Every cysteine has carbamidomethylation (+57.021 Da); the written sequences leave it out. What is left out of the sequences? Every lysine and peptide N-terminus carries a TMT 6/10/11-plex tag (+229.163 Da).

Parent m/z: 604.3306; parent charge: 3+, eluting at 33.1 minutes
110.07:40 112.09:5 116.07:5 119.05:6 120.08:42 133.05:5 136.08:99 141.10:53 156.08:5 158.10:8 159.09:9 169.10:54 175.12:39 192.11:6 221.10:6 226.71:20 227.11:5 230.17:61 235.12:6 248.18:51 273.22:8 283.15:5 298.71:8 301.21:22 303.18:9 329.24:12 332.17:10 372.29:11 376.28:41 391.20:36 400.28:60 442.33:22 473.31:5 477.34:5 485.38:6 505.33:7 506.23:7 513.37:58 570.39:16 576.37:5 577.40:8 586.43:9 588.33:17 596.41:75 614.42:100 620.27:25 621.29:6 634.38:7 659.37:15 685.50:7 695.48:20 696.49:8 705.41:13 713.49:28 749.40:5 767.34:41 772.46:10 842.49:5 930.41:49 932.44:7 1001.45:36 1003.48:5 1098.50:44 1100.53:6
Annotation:
175.12 → y1
391.20 → y3
506.23 → y4
620.27 → y5
767.34 → y6
930.41 → y7
1001.45 → y8
1098.50 → y9
301.21 → b1
400.28 → b2
513.37 → b3
614.42 → b4
713.49 → b5
158.10 → y1-NH3
596.41 → b4-H2O
695.48 → b5-H2O
273.22 → a1
372.29 → a2
586.43 → a4
685.50 → a5
141.10 → internal-PA-CO
169.10 → internal-PA
332.17 → internal-PAY
112.09 → Imm-R-NH3
120.08 → Imm-F
136.08 → Imm-Y
230.17 → cleaved tag
621.29 → y5 isotope
696.49 → b5-H2O isotope
Leading candidate: AVITVPAYFNDSQ[Deamidated]R
Posterior probability: 95%
Lower-ranked matches: none found
Molecular formula: C79[13C]4H128N19[15N]O25
Precursor mass error: +13.0 ppm
Share of listed intensity explained: 72%
Cleavages seen: 12 of 13
Stretches of unproven order: S12-Q13

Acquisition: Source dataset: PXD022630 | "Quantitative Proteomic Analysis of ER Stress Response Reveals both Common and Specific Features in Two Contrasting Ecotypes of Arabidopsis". Species of origin: Arabidopsis thaliana. The study compares the proteome response to endoplasmic reticulum stress, induced by tunicamycin, in seedlings of two Arabidopsis ecotypes (Col and Ler) differing in stress sensitivity, with a bzip28 bzip60 double mutant in the Col background as a further control. Untreated and treated seedlings were analysed in three biological replicates using TMT isobaric labelling, so each run holds a mix of conditions. Sample conditions: material: whole seedlings. Protease for the digest: trypsin. The fragmentation method was HCD, and the measurements were made on Q Exactive.